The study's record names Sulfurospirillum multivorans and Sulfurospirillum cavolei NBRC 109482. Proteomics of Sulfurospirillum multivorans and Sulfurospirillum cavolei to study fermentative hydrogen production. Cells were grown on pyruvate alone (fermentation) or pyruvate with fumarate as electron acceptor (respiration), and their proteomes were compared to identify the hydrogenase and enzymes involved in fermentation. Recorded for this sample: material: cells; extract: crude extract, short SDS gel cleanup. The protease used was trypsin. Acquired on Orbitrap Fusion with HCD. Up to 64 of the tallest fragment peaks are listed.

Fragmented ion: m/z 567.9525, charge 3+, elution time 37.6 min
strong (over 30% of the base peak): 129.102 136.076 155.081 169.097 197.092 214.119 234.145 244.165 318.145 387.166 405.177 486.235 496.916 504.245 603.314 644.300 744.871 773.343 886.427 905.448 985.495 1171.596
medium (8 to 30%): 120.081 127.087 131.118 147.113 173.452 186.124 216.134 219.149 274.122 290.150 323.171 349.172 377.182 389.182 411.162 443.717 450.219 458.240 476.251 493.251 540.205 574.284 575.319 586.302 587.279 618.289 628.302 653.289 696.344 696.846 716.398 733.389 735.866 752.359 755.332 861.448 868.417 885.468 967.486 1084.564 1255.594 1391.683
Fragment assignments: 127.087: int(PG-CO), 129.102: y1-H2O+, 136.076: immonium Y, 147.113: y1+, 155.081: int(PG), 186.124: a2+, 197.092: b2-NH3+, 214.119: b2+, 216.134: y2-H2O+, 234.145: y2+, 318.145: int(PGY), 349.172: y3+, 405.177: int(PGYS), 411.162: int(GHTD), 443.717: y8++, 450.219: y4+, 493.251: y9++, 496.916: y14+++, 504.245: int(PGYSV), 586.302: y11++, 587.279: y5+, 603.314: int(PGYSVV), 618.289: b6+, 644.300: y6+, 696.344: y13++, 696.846: y13++ iso1, 735.866: y14-H2O++, 744.871: y14++, 755.332: y7-H2O+, 773.343: y7+, 868.417: y8-H2O+, 886.427: y8+, 967.486: y9-H2O+, 985.495: y9+, 1084.564: y10+, 1171.596: y11+, 1391.683: y13+
Best match: VNPGYSVVLEGHTDSK (very high)
Elemental formula: C74H116N20O26
Monoisotopic mass: 1700.8370 Da
Precursor mass error: -0.8 ppm
Explained intensity: 72%
Protein match: Outer membrane peptidoglycan-binding protein (SMUL_2633, A0AA86ANZ5)
Position in protein: 258-273
Species: Sulfurospirillum multivorans
Measured neutral mass: 1700.836 Da